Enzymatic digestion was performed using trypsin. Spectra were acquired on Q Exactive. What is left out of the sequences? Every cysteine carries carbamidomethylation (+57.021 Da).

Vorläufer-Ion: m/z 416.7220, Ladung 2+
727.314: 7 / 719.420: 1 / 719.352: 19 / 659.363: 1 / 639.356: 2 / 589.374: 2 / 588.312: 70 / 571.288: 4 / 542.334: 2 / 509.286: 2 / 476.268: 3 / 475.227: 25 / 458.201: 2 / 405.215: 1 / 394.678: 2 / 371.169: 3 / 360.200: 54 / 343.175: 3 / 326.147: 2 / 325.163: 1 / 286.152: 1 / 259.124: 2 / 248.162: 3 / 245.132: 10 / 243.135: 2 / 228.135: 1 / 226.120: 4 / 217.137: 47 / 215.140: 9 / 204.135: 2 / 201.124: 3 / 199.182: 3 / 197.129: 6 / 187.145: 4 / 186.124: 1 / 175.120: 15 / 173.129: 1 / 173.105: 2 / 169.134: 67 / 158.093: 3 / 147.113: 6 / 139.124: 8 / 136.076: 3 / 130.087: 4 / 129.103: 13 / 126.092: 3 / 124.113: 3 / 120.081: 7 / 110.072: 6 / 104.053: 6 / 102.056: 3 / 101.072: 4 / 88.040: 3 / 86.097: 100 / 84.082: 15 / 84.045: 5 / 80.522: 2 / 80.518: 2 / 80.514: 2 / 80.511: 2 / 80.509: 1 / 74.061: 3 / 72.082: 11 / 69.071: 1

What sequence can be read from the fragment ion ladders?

The precursor ion at m/z 416.7220 carries charge 2+, so its neutral mass is 831.429 Da.

In the y series, reading runs from the C-terminus and begins at water plus a proton (19.018):
y1 175.120: +156.102 = R
y3 360.200: +185.080 = a mass that would fit A + N, or G + Q
y4 475.227: +115.027 = D
y5 588.312: +113.085 = L/I
y6 719.352: +131.040 = M
From the end of the y ladder to the whole peptide (MH+): 113.08 = L/I

Putting the steps together: LMLD<185.080>R. This is not a full sequence. Read L as L or I.

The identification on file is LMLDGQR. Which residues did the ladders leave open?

- GQ: calculated 185.080, observed 185.080
The peptide's calculated mass is 831.427 Da.

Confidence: 0.99
Identified fragments: 175.120: y1, 360.200: y3, 475.227: y4, 588.312: y5, 719.352: y6, 245.132: b2, 158.093: y1-17, 286.152: y2-17, 343.175: y3-17, 458.201: y4-17, 571.288: y5-17, 217.137: a2, 84.045: imm Q-17, 86.097: imm L/I, 88.040: imm D, 101.072: imm Q, 104.053: imm M